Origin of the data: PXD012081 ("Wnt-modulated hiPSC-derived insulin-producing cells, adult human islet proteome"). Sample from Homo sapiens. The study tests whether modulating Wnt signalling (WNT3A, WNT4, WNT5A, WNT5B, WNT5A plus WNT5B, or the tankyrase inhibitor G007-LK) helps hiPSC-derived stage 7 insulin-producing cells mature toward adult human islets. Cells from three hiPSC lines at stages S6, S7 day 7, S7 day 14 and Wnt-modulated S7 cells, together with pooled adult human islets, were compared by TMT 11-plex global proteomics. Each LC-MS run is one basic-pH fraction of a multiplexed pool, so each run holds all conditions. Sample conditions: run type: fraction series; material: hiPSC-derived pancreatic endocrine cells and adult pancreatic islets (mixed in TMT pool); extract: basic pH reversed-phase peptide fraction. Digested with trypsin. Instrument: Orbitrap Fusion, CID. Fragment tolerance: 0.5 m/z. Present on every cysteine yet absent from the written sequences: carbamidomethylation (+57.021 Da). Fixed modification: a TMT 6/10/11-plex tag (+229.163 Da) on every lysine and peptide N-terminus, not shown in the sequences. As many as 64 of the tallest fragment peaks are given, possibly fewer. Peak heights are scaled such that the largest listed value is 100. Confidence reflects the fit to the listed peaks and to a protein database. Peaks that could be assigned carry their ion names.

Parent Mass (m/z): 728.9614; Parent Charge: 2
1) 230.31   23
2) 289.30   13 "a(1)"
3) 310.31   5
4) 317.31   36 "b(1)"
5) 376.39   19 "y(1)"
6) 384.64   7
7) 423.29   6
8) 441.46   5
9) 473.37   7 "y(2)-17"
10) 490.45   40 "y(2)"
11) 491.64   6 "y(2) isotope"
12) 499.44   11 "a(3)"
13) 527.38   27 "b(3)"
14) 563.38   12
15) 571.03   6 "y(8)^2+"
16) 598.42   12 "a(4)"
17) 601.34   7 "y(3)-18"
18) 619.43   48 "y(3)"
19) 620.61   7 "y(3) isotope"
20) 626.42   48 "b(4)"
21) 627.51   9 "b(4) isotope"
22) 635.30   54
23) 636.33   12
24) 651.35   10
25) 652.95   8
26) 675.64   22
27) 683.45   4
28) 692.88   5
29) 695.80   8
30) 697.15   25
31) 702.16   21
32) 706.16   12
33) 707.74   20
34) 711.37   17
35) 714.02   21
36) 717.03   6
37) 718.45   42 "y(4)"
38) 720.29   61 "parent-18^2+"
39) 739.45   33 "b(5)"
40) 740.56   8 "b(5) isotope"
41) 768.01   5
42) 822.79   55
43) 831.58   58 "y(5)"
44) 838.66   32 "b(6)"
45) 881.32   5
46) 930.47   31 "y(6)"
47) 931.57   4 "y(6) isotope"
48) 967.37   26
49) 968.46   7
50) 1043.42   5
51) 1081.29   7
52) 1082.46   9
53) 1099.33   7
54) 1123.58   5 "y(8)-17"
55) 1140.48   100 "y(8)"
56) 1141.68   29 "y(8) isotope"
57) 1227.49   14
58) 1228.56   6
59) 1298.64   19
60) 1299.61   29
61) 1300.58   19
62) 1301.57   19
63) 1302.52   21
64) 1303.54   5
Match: SPIVLVENK
Chance of being right: 0.99
Mods: only the fixed ones; Elemental formula: C61[13C]8H119N13[15N]2O18; Theoretical neutral mass: 1455.9067 Da; Mass error: +1.1 ppm; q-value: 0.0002; Source protein: Protein prenyltransferase alpha subunit repeat-containing protein 1 (PTAR1, Q7Z6K3); Species: Homo sapiens; Precursor neutral mass: 1455.908 Da; Order not shown by the fragments: P2-I3